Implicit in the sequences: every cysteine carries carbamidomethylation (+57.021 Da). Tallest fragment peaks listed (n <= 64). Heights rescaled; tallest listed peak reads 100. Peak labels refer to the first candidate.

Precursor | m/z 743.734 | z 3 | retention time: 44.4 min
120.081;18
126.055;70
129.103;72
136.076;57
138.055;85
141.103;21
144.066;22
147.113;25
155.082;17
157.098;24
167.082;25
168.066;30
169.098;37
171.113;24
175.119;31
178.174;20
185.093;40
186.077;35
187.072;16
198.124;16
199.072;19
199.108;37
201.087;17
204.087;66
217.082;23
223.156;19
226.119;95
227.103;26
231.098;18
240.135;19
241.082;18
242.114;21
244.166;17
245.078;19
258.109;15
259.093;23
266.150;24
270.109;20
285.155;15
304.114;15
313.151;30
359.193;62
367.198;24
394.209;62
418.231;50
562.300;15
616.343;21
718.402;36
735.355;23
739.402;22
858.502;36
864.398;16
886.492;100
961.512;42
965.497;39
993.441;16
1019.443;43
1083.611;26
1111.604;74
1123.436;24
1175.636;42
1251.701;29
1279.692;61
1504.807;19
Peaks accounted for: 157.098: y2-H2O, 359.193: y4, 718.402: b7, 858.502: a9, 886.492: b9, 1083.611: a11, 1111.604: b11, 1251.701: a13, 1279.692: b13, 1504.807: b15
What it could be: {"RPPPAQAPAPQPAPQPAPTPSVG": "good"}
Modified residues: none | Monoisotopic mass: 2228.1702 Da | Backbone bonds with an ion: 6 of 22 | From protein: Synapsin-2 (Syn2, Q64332) | Position in protein: 59-81 | Taxon: Mus musculus | Peptide ends: one end was not made by the enzyme | Order not fixed by the main ion series: R1-A7, P8-A9, P10-Q11, P12-A13, P14-Q15, P16-T19, P20-G23

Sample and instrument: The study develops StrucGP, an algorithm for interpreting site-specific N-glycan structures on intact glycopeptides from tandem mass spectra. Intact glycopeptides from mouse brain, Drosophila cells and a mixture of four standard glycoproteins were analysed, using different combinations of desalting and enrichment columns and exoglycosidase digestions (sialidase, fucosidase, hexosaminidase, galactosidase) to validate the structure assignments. Conditions of this sample: organism: Mus musculus; material: brain; treatment: sialidase. Protease used: trypsin. Precursors were fragmented using HCD; instrument: Orbitrap Fusion Lumos.